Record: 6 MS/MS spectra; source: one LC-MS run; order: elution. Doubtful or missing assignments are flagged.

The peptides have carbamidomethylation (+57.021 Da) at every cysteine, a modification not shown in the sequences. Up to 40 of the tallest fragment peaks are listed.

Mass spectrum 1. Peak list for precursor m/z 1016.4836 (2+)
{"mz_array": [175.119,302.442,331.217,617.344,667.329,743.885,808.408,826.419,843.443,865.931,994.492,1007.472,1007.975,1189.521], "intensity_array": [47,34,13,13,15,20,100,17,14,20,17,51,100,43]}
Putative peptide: ATEDEGSEQ[Deamidated]KIPEATNRR
P(correct): 80%
Could also be: none of these 20%
Interpreted peaks: 175.119 y1 | 331.217 y2 | 617.344 y5 | 843.443 y7 | 743.885 y13^2 | 808.408 y14^2 | 865.931 y15^2 | 1189.521 b11 | 826.419 y7-NH3 | 1007.472 precursor-H2O^2 | 1007.975 precursor-NH3^2

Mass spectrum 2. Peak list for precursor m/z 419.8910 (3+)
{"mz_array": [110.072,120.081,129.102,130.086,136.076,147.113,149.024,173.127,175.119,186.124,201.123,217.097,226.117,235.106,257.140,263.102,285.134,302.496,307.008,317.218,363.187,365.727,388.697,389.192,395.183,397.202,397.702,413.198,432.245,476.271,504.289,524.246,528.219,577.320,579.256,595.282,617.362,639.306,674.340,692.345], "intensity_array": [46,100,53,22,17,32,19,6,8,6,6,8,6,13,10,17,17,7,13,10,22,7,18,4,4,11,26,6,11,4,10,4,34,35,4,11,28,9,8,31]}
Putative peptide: HFQN[Deamidated]LGKDGLK
P(correct): 95%
Interpreted peaks: 147.113 y1 | 317.218 y3 | 432.245 y4 | 617.362 y6 | 365.727 y7^2 | 285.134 b2 | 528.219 b4 | 129.102 y1-H2O | 130.086 y1-NH3 | 395.183 b3-H2O | 257.140 a2 | 186.124 internal GK | 110.072 imm(H) | 120.081 imm(F)

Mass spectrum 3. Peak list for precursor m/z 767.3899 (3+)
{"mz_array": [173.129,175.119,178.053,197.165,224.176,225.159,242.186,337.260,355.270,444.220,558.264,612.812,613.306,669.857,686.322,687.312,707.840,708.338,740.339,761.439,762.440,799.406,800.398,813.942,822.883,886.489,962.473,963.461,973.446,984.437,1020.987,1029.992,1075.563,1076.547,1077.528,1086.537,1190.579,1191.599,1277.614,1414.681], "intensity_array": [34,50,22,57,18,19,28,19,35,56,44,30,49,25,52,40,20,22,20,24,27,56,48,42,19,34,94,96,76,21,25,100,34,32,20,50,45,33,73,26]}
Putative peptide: KLISVDTEHSN[Deamidated]IYLQNGPDR
P(correct): 98%
Interpreted peaks: 175.119 y1 | 444.220 y4 | 558.264 y5 | 686.322 y6 | 799.406 y7 | 962.473 y8 | 1075.563 y9 | 1190.579 y10 | 1277.614 y11 | 1414.681 y12 | 707.840 y12^2 | 822.883 y14^2 | 973.446 y17^2 | 1029.992 y18^2 | 1086.537 y19^2 | 242.186 b2 | 355.270 b3 | 886.489 b8 | 613.306 b11^2 | 669.857 b12^2 | 1020.987 y18-H2O^2 | 1077.528 y19-H2O^2 | 224.176 b2-H2O | 225.159 b2-NH3 | 337.260 b3-H2O | 708.338 y12^2 M+1

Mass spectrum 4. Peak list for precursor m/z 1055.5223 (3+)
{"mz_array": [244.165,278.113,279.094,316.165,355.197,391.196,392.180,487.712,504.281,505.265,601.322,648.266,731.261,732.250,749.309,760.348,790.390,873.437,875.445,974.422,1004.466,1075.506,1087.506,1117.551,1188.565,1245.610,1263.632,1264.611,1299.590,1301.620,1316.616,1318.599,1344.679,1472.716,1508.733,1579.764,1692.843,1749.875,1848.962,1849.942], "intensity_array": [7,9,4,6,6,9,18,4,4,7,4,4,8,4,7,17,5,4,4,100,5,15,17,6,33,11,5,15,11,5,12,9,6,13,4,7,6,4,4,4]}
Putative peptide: YN[Deamidated]ILPEKEEFPFALGVQTLPQTCDEPK
P(correct): 85%
Could also be: none of these 15%
Interpreted peaks: 244.165 y2 | 648.266 y5 | 749.309 y6 | 974.422 y8 | 487.712 y8^2 | 1087.506 y9 | 1188.565 y10 | 1316.616 y11 | 1472.716 y13 | 279.094 b2 | 392.180 b3 | 505.265 b4 | 1117.551 b9 | 1264.611 b10 | 1508.733 b12 | 1579.764 b13 | 790.390 b13^2 | 1692.843 b14 | 1749.875 b15 | 875.445 b15^2 | 1848.962 b16 | 355.197 y3-H2O | 1299.590 y11-NH3 | 316.165 internal PFA | 760.348 internal PEKEEF

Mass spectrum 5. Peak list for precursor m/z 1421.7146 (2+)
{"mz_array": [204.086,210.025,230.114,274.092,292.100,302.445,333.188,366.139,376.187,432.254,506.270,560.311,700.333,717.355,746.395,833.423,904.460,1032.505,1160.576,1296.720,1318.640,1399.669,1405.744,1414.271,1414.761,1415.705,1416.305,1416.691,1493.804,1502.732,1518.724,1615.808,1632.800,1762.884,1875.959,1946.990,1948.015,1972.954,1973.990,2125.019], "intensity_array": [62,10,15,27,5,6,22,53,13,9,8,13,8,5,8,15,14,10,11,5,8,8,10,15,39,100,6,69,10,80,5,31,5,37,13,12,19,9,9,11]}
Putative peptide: unassigned

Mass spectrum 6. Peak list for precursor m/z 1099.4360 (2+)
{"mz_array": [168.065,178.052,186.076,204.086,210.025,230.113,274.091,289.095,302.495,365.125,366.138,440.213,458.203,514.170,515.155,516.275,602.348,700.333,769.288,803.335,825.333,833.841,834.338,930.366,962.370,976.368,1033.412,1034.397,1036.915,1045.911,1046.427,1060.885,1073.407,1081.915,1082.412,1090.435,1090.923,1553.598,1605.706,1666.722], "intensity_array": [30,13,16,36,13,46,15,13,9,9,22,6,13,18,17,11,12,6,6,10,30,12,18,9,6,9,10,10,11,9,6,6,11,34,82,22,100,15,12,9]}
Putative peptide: QCQDLGAFTESMVVFGCPN, carrying a calcium ion in place of two protons (+37.947 Da) at an undetermined site
P(correct): 40%
Could also be: none of these 60%
Interpreted peaks: 230.113 y2 | 1553.598 y14 | 1666.722 y15 | 289.095 b2 | 514.170 b4-H2O | 515.155 b4-NH3 | 1090.435 precursor-H2O^2 | 1090.923 precursor-NH3^2 | 365.125 internal FGC

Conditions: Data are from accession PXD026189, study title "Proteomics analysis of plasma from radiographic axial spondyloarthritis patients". The sample derives from Homo sapiens. Sample details: material: depleted plasma; time: baseline; treatment: none (pre-treatment); clinical group: axial spondyloarthritis, responder. The enzyme used for digestion was trypsin. The mass spectrometer was Q Exactive HF.